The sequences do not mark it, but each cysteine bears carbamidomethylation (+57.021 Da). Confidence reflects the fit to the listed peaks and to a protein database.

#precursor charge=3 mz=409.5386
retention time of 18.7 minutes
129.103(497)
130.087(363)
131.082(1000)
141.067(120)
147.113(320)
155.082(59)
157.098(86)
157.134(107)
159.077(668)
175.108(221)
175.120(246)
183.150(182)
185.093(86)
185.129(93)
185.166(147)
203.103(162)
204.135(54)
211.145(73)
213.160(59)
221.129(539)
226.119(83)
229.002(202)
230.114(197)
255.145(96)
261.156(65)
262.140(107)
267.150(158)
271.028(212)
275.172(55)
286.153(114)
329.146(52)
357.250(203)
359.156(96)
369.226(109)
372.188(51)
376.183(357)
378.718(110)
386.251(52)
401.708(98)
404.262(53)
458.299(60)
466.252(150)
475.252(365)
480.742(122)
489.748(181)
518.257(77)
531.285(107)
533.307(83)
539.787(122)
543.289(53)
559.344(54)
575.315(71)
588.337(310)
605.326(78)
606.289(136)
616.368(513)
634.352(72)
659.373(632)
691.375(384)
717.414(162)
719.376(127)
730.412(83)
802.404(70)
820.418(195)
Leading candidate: TFGTEGTETKR, 99%
Intensity explained: 18%
Bonds covered: 7 of 10
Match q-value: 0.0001
Protein: Uncharacterized protein (CHLRE_16g692300v5, A0A2K3CSH8)
Protein's organism: Chlamydomonas reinhardtii
Neutral mass: 1225.594 Da
Marked peaks:
129.103(497) <?>
130.087(363) <?>
131.082(1000) <?>
141.067(120) <?>
147.113(320) <?>
155.082(59) <?>
157.098(86) <?>
157.134(107) <?>
159.077(668) <?>
175.108(221) <?>
175.120(246) <y1>
183.150(182) <?>
185.093(86) <?>
185.129(93) <?>
185.166(147) <?>
203.103(162) <?>
204.135(54) <?>
211.145(73) <?>
213.160(59) <?>
221.129(539) <a2>
226.119(83) <?>
229.002(202) <?>
230.114(197) <?>
255.145(96) <?>
261.156(65) <?>
262.140(107) <?>
267.150(158) <?>
271.028(212) <?>
275.172(55) <?>
286.153(114) <?>
329.146(52) <?>
357.250(203) <?>
359.156(96) <?>
369.226(109) <?>
372.188(51) <?>
376.183(357) <?>
378.718(110) <?>
386.251(52) <y3-H2O>
401.708(98) <y7-H2O²⁺>
404.262(53) <y3>
458.299(60) <?>
466.252(150) <?>
475.252(365) <?>
480.742(122) <y9-H2O²⁺>
489.748(181) <y9²⁺>
518.257(77) <?>
531.285(107) <?>
533.307(83) <y4>
539.787(122) <?>
543.289(53) <?>
559.344(54) <?>
575.315(71) <?>
588.337(310) <?>
605.326(78) <?>
606.289(136) <?>
616.368(513) <?>
634.352(72) <y5>
659.373(632) <?>
691.375(384) <y6>
717.414(162) <?>
719.376(127) <?>
730.412(83) <?>
802.404(70) <y7-H2O>
820.418(195) <y7>

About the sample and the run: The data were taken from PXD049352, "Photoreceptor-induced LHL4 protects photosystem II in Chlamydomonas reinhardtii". The sample was taken from Chlamydomonas reinhardtii. Proteolytic enzyme: trypsin. Instrument: Orbitrap Exploris 480.